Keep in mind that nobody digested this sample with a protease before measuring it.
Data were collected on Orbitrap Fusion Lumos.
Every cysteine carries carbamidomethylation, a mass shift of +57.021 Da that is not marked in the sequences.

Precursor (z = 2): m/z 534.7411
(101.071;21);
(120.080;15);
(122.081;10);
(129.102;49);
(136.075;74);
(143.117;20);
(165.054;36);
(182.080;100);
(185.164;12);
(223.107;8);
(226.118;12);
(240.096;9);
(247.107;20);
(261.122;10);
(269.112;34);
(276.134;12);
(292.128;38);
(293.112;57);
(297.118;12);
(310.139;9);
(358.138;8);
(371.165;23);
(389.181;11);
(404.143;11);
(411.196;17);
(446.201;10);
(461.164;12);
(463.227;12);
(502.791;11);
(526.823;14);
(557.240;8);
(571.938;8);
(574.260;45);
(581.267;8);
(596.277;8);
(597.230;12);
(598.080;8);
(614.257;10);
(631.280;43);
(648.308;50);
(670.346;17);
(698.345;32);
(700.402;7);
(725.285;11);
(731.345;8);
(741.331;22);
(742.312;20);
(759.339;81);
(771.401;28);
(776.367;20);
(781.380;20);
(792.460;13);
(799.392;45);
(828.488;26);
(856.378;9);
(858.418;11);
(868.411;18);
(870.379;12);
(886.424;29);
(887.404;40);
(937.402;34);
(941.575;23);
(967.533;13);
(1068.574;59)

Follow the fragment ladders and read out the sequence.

Precursor at m/z 534.7411 and 2+, hence neutral mass 1067.468 Da.

b series read N-terminus first; origin at a proton (1.007):
b2 261.122: +260.115 = a gap that fits L/I + M(+15.99), or P + Y (order open)
b3 389.181: +128.059 = Q
b4 446.201: +57.020 = G
b5 574.260: +128.059 = Q
b6 631.280: +57.020 = G
b7 759.339: +128.059 = Q
b8 887.404: +128.065 = Q
Delta mass, final b ion to full peptide (MH+ minus water): 163.06 = Y

Together the steps give {260.115}QGQGQQY, with each open stretch written as its mass.

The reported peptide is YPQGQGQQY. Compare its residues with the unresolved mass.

The gap of 260.115 is YP, calculated 260.116.
Calculated mass 1067.467 Da; observed 1067.468 Da.

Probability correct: 0.95
Matched peaks:
ion	m/z
imm. Q	101.071
imm. Y	136.075
y1	182.080
b2	261.122
y2-H2O	292.128
y2-NH3	293.112
y2	310.139
int(QGQG)	371.165
b3	389.181
int(PQGQ)	411.196
b4	446.201
b5	574.260
int(PQGQGQ)	596.277
b6-NH3	614.257
b6	631.280
a7	731.345
b7-H2O	741.331
b7-NH3	742.312
b7	759.339
b8-NH3	870.379
b8	887.404